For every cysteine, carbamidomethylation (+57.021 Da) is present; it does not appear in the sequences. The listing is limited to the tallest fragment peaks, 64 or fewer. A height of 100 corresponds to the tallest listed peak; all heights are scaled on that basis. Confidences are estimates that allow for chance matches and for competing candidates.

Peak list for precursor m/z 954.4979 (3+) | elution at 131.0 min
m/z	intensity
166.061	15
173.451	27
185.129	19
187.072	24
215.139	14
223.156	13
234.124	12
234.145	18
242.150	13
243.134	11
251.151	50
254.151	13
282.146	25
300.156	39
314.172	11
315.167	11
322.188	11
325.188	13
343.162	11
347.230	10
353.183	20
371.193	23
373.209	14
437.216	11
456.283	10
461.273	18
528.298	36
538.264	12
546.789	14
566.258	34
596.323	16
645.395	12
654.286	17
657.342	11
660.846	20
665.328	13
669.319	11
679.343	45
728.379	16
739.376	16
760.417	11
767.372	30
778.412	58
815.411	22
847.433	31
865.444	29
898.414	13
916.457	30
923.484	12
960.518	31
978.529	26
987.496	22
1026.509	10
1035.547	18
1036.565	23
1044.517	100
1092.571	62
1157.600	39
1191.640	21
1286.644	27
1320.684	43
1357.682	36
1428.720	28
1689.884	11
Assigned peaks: y10 at 1044.52, b11 at 1092.57, b7 at 778.41, b2 at 251.15, b6 at 679.34, b13 at 1320.68, internal ELG at 300.16, y11 at 1157.60, y4 at 528.30, y13 at 1357.68, b5 at 566.26, b9-H2O at 960.52, b8-H2O at 847.43, y8 at 916.46, b8 at 865.44, y14 at 1428.72, y12 at 1286.64, b9 at 978.53, internal ELG-H2O at 282.15, internal AD at 187.07, internal AELG at 371.19, y7 at 815.41, y9 at 987.50, b12 at 1191.64, b13 2+ at 660.85, internal LA at 185.13, b10 at 1035.55, y6 at 728.38, b12 2+ at 596.32, b11 2+ at 546.79, internal EI-CO at 215.14, a2 at 223.16, internal LGA at 242.15, a5 at 538.26, internal GGVE at 343.16, b3 at 322.19, internal EI at 243.13, internal ELA at 314.17, internal SLGG at 315.17, b4 at 437.22, y5 at 657.34, y10-H2O at 1026.51
Top hit: IHADEIVSLGGVELAAELGATSAEHLMK, 50%; IHADEIVSLGGVELAAEIGATSAEHLMK, 50%
I/L variants: identical fragment masses.
Measured neutral mass: 2860.472 Da

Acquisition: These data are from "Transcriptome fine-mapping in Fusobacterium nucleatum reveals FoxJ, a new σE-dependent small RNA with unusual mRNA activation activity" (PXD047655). Species sampled: Fusobacterium nucleatum subsp. nucleatum ATCC 23726. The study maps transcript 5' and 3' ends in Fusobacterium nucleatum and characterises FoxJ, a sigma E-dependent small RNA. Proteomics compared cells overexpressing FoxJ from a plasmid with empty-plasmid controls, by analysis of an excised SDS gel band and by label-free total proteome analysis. The sample: strain: ATCC 23726; material: cells; genome: NZ_CP028109.1. Protein digestion was performed with trypsin. Mass spectrometer: Orbitrap Fusion. Fragmentation method: HCD.